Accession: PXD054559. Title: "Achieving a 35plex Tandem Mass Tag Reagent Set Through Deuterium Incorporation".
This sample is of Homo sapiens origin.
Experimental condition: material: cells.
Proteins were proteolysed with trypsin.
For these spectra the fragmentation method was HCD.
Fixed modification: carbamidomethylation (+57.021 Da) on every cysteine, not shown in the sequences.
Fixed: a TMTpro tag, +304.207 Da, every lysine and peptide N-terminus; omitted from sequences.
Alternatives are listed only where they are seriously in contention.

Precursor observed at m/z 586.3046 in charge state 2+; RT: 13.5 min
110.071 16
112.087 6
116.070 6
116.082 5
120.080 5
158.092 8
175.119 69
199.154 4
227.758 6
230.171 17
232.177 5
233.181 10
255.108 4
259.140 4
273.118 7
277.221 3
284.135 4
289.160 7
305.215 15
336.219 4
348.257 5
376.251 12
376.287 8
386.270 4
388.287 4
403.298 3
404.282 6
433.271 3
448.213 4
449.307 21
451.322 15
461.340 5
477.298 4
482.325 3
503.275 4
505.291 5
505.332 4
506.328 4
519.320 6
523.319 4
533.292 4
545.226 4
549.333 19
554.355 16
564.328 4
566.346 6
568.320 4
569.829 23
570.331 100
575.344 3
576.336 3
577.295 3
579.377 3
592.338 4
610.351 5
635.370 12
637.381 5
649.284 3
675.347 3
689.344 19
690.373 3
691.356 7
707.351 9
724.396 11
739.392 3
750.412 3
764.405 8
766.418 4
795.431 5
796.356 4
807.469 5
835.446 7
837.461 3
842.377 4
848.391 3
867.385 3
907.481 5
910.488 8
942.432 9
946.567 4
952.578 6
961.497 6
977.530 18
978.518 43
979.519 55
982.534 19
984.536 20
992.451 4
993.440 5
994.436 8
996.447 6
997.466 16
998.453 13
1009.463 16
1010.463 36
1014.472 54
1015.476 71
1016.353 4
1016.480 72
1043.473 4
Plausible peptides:
#1 AFSNASDR (90%)
Modifications: only the fixed ones
Matched intensity: 15%
Bond coverage: 6 of 7
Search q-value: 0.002
Measured neutral mass: 1170.595 Da
Fragment annotation: 175.12 (y1) | 448.21 (y4) | 649.28 (y6) | 796.36 (y7) | 376.25 (b1) | 523.32 (b2) | 610.35 (b3) | 724.40 (b4) | 795.43 (b5) | 158.09 (y1-NH3) | 273.12 (y2-NH3) | 545.23 (y5-NH3) | 592.34 (b3-H2O) | 348.26 (a1) | 577.30 (precursor-H2O^2) | 112.09 (immonium R-NH3) | 120.08 (immonium F) | 305.22 (tag ion)